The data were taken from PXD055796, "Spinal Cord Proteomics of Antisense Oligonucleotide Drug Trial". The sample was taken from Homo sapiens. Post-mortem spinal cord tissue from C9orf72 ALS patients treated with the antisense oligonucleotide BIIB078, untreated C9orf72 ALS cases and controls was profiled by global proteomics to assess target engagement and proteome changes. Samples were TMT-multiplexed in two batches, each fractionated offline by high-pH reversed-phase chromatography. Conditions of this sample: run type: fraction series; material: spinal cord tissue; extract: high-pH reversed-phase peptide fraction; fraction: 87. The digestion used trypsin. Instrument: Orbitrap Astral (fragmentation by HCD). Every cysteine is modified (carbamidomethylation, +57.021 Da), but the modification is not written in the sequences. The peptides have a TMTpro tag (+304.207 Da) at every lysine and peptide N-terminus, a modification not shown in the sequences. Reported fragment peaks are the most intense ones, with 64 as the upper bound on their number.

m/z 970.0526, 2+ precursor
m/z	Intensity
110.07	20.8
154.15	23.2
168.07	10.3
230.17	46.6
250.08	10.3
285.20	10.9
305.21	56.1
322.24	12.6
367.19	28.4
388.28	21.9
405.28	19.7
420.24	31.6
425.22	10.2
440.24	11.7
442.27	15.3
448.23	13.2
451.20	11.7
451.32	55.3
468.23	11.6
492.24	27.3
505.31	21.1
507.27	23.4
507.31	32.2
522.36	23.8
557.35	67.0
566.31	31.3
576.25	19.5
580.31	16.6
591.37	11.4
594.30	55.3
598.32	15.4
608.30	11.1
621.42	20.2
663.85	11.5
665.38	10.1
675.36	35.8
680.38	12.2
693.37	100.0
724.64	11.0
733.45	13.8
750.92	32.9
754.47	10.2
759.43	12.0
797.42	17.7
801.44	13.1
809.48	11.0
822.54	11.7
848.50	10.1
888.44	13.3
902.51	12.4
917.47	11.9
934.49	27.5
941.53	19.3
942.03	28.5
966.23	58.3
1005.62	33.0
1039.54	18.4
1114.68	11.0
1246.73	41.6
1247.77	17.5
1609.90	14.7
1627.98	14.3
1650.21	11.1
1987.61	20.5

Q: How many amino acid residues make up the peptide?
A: Peptide length = 14 residues.

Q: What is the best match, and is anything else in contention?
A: DSSVPGSPSSIVAK
Chance of being right: 0.99

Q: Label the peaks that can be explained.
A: b4+ = 693.37, whole tag = 305.21, y1+ = 451.32, b3+ = 594.30, y10+ = 1246.73, b4-H2O+ = 675.36, y7+ = 1005.62, b1+ = 420.24, a3+ = 566.31, y2+ = 522.36, b2+ = 507.27, y3+ = 621.42